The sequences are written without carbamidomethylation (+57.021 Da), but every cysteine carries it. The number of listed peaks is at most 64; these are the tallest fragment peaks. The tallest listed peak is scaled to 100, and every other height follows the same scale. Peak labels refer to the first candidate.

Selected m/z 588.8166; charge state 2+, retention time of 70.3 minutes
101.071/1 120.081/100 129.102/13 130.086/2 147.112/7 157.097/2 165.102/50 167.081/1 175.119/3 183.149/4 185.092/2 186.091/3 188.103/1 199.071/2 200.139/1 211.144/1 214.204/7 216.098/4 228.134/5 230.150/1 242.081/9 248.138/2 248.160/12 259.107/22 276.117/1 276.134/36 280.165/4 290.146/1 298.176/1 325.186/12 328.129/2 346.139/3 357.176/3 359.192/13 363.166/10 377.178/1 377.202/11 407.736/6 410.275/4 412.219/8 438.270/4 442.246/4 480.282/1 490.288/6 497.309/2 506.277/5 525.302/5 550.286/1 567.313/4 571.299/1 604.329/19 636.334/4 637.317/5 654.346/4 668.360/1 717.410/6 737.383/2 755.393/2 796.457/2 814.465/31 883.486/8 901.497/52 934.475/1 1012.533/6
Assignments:
147.112: y1
248.160: y2
377.202: y3
490.288: y4
604.329: y5
717.410: y6
814.465: y7
407.736: y7^2+
901.497: y8
276.134: b2
363.166: b3
129.102: y1-H2O
130.086: y1-NH3
230.150: y2-H2O
359.192: y3-H2O
796.457: y7-H2O
883.486: y8-H2O
442.246: y8-H2O^2+
1012.533: y9-NH3
506.277: y9-H2O^2+
259.107: b2-NH3
346.139: b3-NH3
248.138: a2
157.097: int SP-CO
167.081: int SP-H2O
183.149: int PI-CO
185.092: int SP
188.103: int QS-CO
200.139: int IN-CO
211.144: int PI
216.098: int QS
228.134: int IN
280.165: int SPI-H2O
298.176: int SPI
325.186: int PIN
357.176: int NIE
412.219: int SPIN
438.270: int PINI
567.313: int PINIE
668.360: int PINIET
101.071: immonium Q
120.081: immonium F
Match: FQSPINIETK 0.99
Modifications: none
Calculated mass: 1175.6186 Da
Mass error: +0.0 ppm
From protein: carbonic anhydrase (CA2, C0IX24)
Position in protein: 43-52
Measured neutral mass: 1175.619 Da

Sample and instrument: Sample species: Stylophora pistillata. Sample details: material: skeleton (cleaned skeletal powder); treatment: BS3 cross-linking; extract: EDTA-soluble skeletal organic matrix. Digestion protease: trypsin. For these measurements the instrument was Q Exactive HF.